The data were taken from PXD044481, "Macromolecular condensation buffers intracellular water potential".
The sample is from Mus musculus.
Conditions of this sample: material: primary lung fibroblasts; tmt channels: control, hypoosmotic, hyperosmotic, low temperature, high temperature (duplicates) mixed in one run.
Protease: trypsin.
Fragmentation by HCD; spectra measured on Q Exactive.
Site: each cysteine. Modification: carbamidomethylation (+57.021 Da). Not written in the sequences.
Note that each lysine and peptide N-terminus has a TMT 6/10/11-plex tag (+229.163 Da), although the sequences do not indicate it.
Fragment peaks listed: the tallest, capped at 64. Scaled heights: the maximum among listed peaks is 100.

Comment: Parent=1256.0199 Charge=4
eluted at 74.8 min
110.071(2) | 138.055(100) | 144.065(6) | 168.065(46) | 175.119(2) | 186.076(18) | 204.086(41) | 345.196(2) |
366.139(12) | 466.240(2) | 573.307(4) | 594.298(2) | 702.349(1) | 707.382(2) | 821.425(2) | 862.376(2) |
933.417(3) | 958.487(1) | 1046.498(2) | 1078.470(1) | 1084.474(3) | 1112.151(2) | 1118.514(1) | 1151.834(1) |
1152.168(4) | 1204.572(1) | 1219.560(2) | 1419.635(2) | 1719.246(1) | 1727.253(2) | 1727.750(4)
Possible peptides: unassigned
Observed mass: 5020.050 Da